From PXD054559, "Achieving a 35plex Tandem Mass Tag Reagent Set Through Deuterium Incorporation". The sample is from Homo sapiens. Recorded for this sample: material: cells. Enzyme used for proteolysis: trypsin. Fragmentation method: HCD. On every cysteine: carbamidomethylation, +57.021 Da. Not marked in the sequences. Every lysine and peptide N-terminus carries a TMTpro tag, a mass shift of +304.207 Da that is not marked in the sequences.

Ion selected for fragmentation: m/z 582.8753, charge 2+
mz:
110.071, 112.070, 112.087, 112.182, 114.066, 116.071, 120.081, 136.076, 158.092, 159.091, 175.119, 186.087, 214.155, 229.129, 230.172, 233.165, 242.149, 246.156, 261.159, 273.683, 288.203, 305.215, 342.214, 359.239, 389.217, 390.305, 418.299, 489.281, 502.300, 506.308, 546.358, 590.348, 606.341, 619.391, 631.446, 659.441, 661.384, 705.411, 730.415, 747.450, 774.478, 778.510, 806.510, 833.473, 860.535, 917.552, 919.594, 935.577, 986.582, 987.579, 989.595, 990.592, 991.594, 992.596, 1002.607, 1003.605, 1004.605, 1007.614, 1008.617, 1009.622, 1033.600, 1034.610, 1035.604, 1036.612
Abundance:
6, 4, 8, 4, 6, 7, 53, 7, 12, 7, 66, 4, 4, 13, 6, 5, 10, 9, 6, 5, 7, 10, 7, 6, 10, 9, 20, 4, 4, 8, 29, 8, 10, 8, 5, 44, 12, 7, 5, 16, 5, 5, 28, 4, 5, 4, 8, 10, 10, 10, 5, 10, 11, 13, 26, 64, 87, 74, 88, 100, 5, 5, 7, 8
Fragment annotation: y1 +R at 175.119, y2 +A at 246.156, y3 +L at 359.239, y4 +F at 506.308, y5 +L at 619.391, y6 +Q at 747.450, b1 +I at 418.299, b2 +Q at 546.358, b3 +L at 659.441, b4 +F at 806.510, b5 +L at 919.594, y1-NH3 at 158.092, y2-NH3 at 229.129, y3-NH3 at 342.214, y4-NH3 at 489.281, a1 at 390.305, a3 at 631.446, a4 at 778.510, int. QLF at 389.217, int. QLFL at 502.300, immonium R-NH3 at 112.087, immonium F at 120.081, cleaved tag at 305.215
Candidate sequences:
1. IQLFLAR (confidence 99%)
Calculated mass: 1163.7351 Da | Mass error: +0.8 ppm | Cleavages seen: 6 of 6 | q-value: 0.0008 | From protein: THO complex subunit 1 (THOC1, Q96FV9) | Location: 159-165 | Species: Homo sapiens | Order not shown by the fragments: none